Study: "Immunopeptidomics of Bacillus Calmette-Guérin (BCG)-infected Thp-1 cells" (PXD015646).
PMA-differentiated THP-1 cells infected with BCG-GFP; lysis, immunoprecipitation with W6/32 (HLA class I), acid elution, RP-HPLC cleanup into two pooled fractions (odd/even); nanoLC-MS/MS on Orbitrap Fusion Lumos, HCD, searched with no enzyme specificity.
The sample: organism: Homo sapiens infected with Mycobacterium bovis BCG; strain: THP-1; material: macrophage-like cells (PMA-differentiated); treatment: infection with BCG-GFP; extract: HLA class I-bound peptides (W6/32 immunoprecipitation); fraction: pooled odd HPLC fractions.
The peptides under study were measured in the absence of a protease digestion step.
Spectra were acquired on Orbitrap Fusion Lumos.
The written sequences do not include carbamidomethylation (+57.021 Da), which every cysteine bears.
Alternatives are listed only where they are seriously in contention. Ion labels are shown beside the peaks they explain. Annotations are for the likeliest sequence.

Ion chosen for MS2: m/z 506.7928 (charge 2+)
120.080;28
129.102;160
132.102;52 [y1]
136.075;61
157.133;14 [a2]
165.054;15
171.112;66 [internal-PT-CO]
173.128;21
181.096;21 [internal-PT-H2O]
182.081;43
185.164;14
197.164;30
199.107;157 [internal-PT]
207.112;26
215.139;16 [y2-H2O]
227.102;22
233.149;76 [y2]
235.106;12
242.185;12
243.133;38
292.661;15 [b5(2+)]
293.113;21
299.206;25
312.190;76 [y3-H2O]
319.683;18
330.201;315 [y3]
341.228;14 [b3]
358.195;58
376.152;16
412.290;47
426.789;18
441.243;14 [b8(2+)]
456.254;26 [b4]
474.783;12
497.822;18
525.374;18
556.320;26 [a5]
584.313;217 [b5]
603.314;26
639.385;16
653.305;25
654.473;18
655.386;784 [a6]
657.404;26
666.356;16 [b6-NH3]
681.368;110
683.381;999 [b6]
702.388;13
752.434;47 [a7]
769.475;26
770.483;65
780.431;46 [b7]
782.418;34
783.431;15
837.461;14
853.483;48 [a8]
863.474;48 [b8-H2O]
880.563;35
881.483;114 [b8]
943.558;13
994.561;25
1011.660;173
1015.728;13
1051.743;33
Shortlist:
- ALRDQVPTL	99%
Chemical formula: C44H77N13O14 | Mass error: -0.2 ppm | Bonds covered: 6 of 8 | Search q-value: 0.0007 | From protein: Protein L-Myc (MYCL, P12524) | Protein positions: 303-311